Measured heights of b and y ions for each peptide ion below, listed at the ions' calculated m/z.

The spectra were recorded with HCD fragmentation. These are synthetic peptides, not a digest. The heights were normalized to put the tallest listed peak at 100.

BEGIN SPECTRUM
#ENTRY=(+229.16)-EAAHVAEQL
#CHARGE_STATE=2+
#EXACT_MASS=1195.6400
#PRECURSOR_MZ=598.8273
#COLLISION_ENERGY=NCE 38
mass/charge | rel. int. | Ion
----- | ----- | -----
132.102 | 2 | y1
260.160 | 4 | y2
319.677 | 100 | b4^2
359.213 | 3 | b1
369.211 | 34 | b5^2
404.729 | 30 | b6^2
430.250 | 6 | b2
469.251 | 26 | b7^2
501.287 | 35 | b3
533.280 | 6 | b8^2
638.346 | 34 | b4
737.414 | 9 | b5
808.451 | 5 | b6
937.494 | 3 | b7
END SPECTRUM

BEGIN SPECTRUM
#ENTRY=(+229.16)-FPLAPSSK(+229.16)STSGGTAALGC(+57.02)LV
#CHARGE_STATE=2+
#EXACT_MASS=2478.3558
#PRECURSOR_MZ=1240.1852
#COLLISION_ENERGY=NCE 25
mass/charge | rel. int. | Ion
----- | ----- | -----
377.239 | 79 | b1
561.307 | 8 | y5
587.375 | 20 | b3
632.344 | 8 | y6
658.413 | 70 | b4
703.381 | 6 | y7
809.964 | 4 | b12^2
838.475 | 4 | b13^2
842.497 | 5 | b6
888.998 | 11 | b14^2
911.483 | 9 | y17^2
918.471 | 5 | y10
924.517 | 17 | b15^2
960.036 | 54 | b16^2
1016.578 | 99 | b17^2
1045.088 | 25 | b18^2
1052.069 | 62 | y20^2
1125.104 | 47 | b19^2
1181.646 | 100 | b20^2
1286.787 | 6 | b8
1561.899 | 5 | b11
1821.958 | 13 | y17
END SPECTRUM

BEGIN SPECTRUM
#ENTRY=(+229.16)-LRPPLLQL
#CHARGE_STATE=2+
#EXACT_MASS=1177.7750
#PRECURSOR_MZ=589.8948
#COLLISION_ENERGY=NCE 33
mass/charge | rel. int. | Ion
----- | ----- | -----
132.102 | 3 | y1
260.160 | 14 | y2
343.254 | 4 | b1
347.234 | 2 | b4^2
373.245 | 3 | y3
403.776 | 9 | b5^2
460.318 | 28 | b6^2
499.355 | 12 | b2
524.347 | 100 | b7^2
680.434 | 12 | y6
806.545 | 6 | b5
836.535 | 3 | y7
919.629 | 13 | b6
1047.688 | 2 | b7
END SPECTRUM

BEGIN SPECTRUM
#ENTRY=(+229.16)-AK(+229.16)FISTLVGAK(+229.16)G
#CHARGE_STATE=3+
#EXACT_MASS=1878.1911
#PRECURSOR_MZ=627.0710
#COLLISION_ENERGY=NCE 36
mass/charge | rel. int. | Ion
----- | ----- | -----
301.207 | 5 | b1
329.736 | 10 | b2^2
330.716 | 2 | y5^2
403.270 | 32 | b3^2
433.297 | 18 | y2
459.812 | 45 | b4^2
503.328 | 40 | b5^2
504.334 | 20 | y3
553.852 | 88 | b6^2
561.356 | 100 | y4
610.394 | 84 | b7^2
658.465 | 2 | b2
659.929 | 33 | b8^2
660.424 | 81 | y5
688.439 | 15 | b9^2
723.958 | 5 | b10^2
773.508 | 12 | y6
790.003 | 3 | y11^2
805.534 | 3 | b3
874.556 | 7 | y7
918.618 | 3 | b4
961.588 | 15 | y8
1005.650 | 2 | b5
1074.672 | 2 | y9
1106.697 | 3 | b6
1219.781 | 3 | b7
1221.740 | 2 | y10
1318.850 | 2 | b8
END SPECTRUM

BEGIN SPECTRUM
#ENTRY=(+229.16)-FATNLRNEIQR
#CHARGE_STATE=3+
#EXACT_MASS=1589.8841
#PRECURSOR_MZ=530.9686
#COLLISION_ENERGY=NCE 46
mass/charge | rel. int. | Ion
----- | ----- | -----
175.119 | 100 | y1
303.178 | 15 | y2
377.239 | 47 | b1
416.262 | 22 | y3
448.276 | 50 | b2
464.770 | 3 | y7^2
466.779 | 16 | b6^2
523.801 | 10 | b7^2
545.304 | 14 | y4
549.323 | 33 | b3
588.322 | 27 | b8^2
607.834 | 5 | y10^2
644.864 | 5 | b9^2
659.347 | 33 | y5
663.366 | 47 | b4
776.450 | 9 | b5
END SPECTRUM

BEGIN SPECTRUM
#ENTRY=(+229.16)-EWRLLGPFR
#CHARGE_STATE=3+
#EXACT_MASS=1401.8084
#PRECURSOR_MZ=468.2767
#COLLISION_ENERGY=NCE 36
mass/charge | rel. int. | Ion
----- | ----- | -----
175.119 | 65 | y1
210.124 | 7 | y3^2
238.634 | 3 | y4^2
295.176 | 1 | y5^2
322.187 | 6 | y2
351.200 | 44 | b3^2
359.213 | 48 | b1
407.742 | 9 | b4^2
419.240 | 19 | y3
429.769 | 3 | y7^2
464.284 | 10 | b5^2
476.262 | 82 | y4
492.795 | 100 | b6^2
522.809 | 77 | y8^2
541.321 | 18 | b7^2
545.292 | 21 | b2
589.346 | 50 | y5
614.856 | 27 | b8^2
702.430 | 39 | y6
984.583 | 3 | b6
1044.610 | 4 | y8
END SPECTRUM

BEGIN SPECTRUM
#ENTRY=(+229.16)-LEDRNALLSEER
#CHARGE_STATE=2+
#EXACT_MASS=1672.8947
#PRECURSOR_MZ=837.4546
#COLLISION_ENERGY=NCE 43
mass/charge | rel. int. | Ion
----- | ----- | -----
175.119 | 100 | y1
304.162 | 50 | y2
343.254 | 29 | b1
433.204 | 5 | y3
464.756 | 3 | b6^2
472.297 | 34 | b2
520.236 | 7 | y4
544.296 | 3 | y9^2
587.324 | 47 | b3
633.320 | 7 | y5
743.425 | 5 | b4
746.404 | 6 | y6
817.441 | 5 | y7
857.468 | 4 | b5
931.484 | 9 | y8
1370.748 | 2 | b10
END SPECTRUM

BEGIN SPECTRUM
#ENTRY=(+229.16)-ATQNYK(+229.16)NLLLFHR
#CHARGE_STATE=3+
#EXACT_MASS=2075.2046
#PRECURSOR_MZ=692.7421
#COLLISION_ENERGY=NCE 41
mass/charge | rel. int. | Ion
----- | ----- | -----
175.119 | 100 | y1
301.207 | 32 | b1
312.178 | 17 | y2
402.255 | 20 | b2
459.246 | 20 | y3
530.314 | 25 | b3
572.330 | 28 | y4
582.843 | 27 | b6^2
639.864 | 94 | b7^2
644.357 | 35 | b4
685.414 | 26 | y5
696.406 | 84 | b8^2
716.935 | 6 | y9^2
752.948 | 68 | b9^2
773.956 | 5 | y10^2
798.498 | 15 | y6
807.420 | 18 | b5
809.490 | 29 | b10^2
837.986 | 5 | y11^2
883.024 | 4 | b11^2
888.510 | 8 | y12^2
912.541 | 25 | y7
951.554 | 16 | b12^2
1269.799 | 4 | y8
1278.721 | 6 | b7
1432.863 | 5 | y9
END SPECTRUM

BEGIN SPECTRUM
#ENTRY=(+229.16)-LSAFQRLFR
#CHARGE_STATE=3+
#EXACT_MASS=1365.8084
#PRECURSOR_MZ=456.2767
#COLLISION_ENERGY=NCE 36
mass/charge | rel. int. | Ion
----- | ----- | -----
175.119 | 48 | y1
218.139 | 1 | y3^2
296.190 | 3 | y4^2
322.187 | 20 | y2
343.254 | 15 | b1
360.219 | 3 | y5^2
430.286 | 46 | b2
433.753 | 3 | y6^2
435.271 | 32 | y3
466.779 | 35 | b6^2
469.272 | 4 | y7^2
501.323 | 100 | b3
512.788 | 24 | y8^2
523.321 | 12 | b7^2
596.856 | 19 | b8^2
648.392 | 30 | b4
719.431 | 1 | y5
776.450 | 7 | b5
866.500 | 1 | y6
1024.569 | 4 | y8
END SPECTRUM